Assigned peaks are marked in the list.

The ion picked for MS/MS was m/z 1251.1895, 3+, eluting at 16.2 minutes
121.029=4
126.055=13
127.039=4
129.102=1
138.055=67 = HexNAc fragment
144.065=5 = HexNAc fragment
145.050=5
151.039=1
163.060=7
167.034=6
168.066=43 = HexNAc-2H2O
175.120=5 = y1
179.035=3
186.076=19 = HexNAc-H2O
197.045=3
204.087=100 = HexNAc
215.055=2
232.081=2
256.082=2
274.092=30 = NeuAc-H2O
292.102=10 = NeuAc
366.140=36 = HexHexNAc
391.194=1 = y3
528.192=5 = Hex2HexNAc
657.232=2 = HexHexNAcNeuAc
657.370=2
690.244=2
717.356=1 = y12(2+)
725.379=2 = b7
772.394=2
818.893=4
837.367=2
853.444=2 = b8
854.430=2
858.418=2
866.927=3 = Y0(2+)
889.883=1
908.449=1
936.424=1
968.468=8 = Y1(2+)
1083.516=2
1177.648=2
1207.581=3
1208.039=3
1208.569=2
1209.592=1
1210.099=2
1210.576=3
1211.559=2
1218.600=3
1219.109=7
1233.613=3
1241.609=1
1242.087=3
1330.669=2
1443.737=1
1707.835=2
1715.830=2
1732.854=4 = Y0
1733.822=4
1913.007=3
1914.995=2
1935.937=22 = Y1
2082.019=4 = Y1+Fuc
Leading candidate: LDAPTNLQFVNETDR plus an N-glycan near 2019 Da; its composition is open
ID confidence: 0.90
Lower-ranked matches: nothing close

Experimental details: Sample conditions: strain: H9c2. Proteins were cut into peptides with trypsin. Fragment ions were generated by HCD.